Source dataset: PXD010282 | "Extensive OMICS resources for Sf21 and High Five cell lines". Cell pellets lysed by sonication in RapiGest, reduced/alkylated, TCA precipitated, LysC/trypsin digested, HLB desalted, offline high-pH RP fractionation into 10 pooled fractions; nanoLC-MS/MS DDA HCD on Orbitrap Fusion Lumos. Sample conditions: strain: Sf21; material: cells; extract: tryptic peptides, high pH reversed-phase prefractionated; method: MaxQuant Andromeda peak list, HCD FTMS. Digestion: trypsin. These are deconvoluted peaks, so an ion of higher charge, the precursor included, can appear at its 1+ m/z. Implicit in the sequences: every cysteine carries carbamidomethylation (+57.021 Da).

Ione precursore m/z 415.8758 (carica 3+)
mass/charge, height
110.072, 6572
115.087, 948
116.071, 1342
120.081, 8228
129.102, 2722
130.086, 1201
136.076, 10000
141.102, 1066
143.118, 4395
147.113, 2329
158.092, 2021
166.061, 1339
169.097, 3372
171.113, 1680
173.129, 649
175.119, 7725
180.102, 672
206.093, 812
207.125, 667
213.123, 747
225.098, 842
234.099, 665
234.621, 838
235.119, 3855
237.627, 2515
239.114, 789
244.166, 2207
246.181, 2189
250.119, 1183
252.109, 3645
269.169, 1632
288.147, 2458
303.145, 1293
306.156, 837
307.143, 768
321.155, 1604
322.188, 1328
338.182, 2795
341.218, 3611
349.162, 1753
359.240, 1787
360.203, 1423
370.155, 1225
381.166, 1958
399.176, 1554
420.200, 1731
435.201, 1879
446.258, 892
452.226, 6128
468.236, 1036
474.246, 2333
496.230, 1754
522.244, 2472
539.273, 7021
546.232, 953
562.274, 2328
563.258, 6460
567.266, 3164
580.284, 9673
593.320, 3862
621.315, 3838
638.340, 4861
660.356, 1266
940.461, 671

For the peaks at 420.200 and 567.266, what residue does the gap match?
They sit 147.066 apart, and that matches phenylalanine (F) (residue mass 147.068).

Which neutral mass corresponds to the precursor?
1244.606 Da, which is the difference m/z − 1.00728 multiplied by 3.

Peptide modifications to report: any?
Nope.

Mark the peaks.
y1 175.119, y2 338.182, y3 452.226, y4 580.284, y7 940.461, b2 169.097, b3 306.156, b4 420.200, b5 567.266, y1-NH3 158.092, y2-NH3 321.155, y3-NH3 435.201, y4-H2O 562.274, y4-NH3 563.258, b3-H2O 288.147, a2 141.102, a5 539.273, int PH-CO 207.125, int PH 235.119, int HN 252.109, int PHN 349.162, int HNF 399.176, int PHNF 496.230, imm(H) 110.072, imm(F) 120.081, imm(Y) 136.076

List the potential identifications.
APHNFVQNYR
Conf.: 99%

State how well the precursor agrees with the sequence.
The theoretical value, m/z 415.8756, yields a relative error of +0.4 ppm.

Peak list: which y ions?
y1, y2, y3, y4 and y7.